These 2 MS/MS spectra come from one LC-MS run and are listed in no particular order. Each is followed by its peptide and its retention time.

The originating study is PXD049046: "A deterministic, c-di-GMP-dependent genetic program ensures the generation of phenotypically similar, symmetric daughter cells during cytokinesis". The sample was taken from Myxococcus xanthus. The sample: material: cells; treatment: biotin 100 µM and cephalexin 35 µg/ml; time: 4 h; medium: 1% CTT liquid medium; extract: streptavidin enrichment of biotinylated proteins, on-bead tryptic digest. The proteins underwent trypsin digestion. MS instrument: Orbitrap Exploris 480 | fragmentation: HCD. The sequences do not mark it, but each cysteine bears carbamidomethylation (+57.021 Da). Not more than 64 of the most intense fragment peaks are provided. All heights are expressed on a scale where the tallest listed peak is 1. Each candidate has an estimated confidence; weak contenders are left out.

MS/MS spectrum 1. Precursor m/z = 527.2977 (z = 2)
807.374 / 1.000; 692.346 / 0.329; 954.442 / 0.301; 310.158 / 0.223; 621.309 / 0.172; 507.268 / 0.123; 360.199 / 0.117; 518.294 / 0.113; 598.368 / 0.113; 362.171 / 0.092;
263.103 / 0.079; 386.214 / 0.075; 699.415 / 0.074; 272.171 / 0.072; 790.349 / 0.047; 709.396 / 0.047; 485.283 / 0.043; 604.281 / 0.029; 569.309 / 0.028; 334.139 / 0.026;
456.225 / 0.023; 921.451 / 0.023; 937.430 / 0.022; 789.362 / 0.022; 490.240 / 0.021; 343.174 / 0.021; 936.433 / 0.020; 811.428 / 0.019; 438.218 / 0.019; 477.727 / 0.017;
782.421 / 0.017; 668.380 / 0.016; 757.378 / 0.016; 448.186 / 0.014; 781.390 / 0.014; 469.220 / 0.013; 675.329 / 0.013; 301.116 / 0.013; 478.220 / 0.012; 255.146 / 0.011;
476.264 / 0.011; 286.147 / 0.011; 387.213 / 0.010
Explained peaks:
272.171: y2 +PR
386.214: y3 +N
485.283: y4 +V
598.368: y5 +L
699.415: y6 +T
456.225: b2 +K(bio)T
569.309: b3 +L
668.380: b4 +V
782.421: b5 +N
255.146: y2-NH3
438.218: b2-H2O
518.294: p-H2O^2
Candidate: K(bio)TLVNPR (90%)
Retention time: 17.5 min

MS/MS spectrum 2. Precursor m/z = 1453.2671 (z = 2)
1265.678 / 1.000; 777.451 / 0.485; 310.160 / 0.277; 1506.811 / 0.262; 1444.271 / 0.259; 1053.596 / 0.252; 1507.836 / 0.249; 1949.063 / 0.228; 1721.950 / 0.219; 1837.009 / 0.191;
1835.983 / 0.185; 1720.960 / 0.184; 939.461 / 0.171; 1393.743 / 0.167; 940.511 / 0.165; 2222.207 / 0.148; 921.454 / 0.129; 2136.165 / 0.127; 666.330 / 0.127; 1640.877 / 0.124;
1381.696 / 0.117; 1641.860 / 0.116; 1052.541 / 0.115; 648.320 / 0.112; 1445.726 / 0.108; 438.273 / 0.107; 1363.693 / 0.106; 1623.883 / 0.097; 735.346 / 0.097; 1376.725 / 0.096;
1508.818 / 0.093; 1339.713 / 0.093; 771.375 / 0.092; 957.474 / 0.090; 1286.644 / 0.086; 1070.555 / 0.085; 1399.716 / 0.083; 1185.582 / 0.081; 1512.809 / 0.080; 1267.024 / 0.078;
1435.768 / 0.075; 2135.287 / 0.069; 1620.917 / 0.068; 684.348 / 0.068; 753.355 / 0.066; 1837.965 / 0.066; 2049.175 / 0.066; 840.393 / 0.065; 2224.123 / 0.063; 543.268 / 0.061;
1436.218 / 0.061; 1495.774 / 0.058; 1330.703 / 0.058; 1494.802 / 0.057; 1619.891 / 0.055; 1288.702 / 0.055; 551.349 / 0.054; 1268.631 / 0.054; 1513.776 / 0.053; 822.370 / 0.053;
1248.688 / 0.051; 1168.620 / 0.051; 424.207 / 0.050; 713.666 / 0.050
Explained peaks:
438.273: y3 +YKK
551.349: y4 +L
777.451: y6 +PE
940.511: y7 +Y
1053.596: y8 +L
1168.620: y9 +D
1265.678: y10 +P
1393.743: y11 +Q
1506.811: y12 +L
1619.891: y13 +I
1720.960: y14 +T
1835.983: y15 +D
1949.063: y16 +L
2222.207: y19 +SSV
1288.702: y20^2 +K(bio)
684.348: b4
771.375: b5 +S
957.474: b7 +SV
1070.555: b8 +L
1185.582: b9 +D
1286.644: b10 +T
1399.716: b11 +I
1512.809: b12 +L
1640.877: b13 +Q
1376.725: y11-NH3
1330.703: y21-NH3^2
666.330: b4-H2O
753.355: b5-H2O
840.393: b6-H2O
939.461: b7-H2O
1052.541: b8-H2O
1268.631: b10-H2O
1381.696: b11-H2O
1494.802: b12-H2O
1495.774: b12-NH3
1444.271: p-H2O^2
1721.950: y14+i
Candidate: EVTK(bio)SSVLDTILQPDLYPELYKK (85%)
Retention time: 40.8 min